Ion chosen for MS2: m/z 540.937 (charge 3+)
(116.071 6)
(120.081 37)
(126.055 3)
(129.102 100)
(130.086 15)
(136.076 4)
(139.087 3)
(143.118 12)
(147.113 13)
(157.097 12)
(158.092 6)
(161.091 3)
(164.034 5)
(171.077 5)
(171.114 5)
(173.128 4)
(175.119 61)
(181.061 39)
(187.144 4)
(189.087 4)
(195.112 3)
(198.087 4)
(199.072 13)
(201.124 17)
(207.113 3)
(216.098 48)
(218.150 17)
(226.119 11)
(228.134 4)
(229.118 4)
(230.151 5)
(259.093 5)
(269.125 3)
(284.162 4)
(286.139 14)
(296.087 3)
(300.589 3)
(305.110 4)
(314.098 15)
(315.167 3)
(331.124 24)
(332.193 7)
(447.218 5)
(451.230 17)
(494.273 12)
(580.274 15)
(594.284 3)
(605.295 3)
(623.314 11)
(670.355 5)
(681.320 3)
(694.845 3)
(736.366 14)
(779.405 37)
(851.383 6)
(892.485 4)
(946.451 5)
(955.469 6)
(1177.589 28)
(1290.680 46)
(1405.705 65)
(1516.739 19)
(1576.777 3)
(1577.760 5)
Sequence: SQDLGLRDGVEFER (99%)
Bonds covered: 8 of 13 | Observed mass: 1619.789 Da
Fragment assignments: 175.119 y1; 451.230 y3; 226.119 y3(2+); 580.274 y4; 736.366 y6; 851.383 y7; 1177.589 y10; 1290.680 y11; 1405.705 y12; 216.098 b2; 331.124 b3; 158.092 y1-NH3; 694.845 y12-NH3(2+); 1516.739 y13-NH3; 198.087 b2-H2O; 199.072 b2-NH3; 314.098 b3-NH3; 129.102 GV-CO internal; 143.118 LG-CO internal; 157.097 GV internal; 171.114 LG internal; 201.124 DL-CO internal; 229.118 DL internal; 286.139 DLG internal; 120.081 imm(F)

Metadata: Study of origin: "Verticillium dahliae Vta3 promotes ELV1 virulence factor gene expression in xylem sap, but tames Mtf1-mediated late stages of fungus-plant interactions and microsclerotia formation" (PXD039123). Organism(s): Verticillium dahliae JR2. The sample: strain: JR2; material: mycelium; medium: potato dextrose medium; time: 5 days growth; extract: GFP-Trap pull-down eluate. Peptides were produced with trypsin as the protease. MS/MS acquired on Q Exactive HF. Fragment m/z values are singly charged equivalents where a charge could be assigned, and as recorded otherwise.